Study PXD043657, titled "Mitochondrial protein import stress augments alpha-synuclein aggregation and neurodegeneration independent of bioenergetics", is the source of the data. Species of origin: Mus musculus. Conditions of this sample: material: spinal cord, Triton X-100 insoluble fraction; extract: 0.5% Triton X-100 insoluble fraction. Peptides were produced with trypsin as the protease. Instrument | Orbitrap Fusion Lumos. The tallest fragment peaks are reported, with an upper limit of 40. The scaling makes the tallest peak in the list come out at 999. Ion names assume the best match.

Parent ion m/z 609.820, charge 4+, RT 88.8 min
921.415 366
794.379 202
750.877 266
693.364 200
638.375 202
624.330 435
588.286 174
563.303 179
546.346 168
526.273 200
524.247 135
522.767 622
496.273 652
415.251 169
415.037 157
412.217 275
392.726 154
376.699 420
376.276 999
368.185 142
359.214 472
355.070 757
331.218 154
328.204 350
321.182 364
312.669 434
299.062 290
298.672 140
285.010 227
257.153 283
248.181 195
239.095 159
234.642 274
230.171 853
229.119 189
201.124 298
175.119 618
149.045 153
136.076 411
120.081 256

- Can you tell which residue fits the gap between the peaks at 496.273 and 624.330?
  They sit 128.057 apart, and that matches glutamine (Q) (residue mass 128.059).

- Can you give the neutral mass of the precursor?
  2435.251 Da, calculated as (m/z − 1.00728) × 4.

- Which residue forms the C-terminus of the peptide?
  Arginine, symbol R.

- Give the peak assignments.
  y1	175.119
internal LD-CO	201.124
internal LD	229.119
intact tag	230.171
b3++	312.669
y5++	328.204
y2	331.218
b1	359.214
b4-NH3++	368.185
b4++	376.699
y6++	392.726
b5++	412.217
b2	496.273
y8++	522.767
b7++	526.273
b3	624.330
y5-NH3	638.375
y11++	693.364
y12++	750.877

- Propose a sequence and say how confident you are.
  [+229.1629]-EHQQALDILDMEEPINRR (confident, 99%)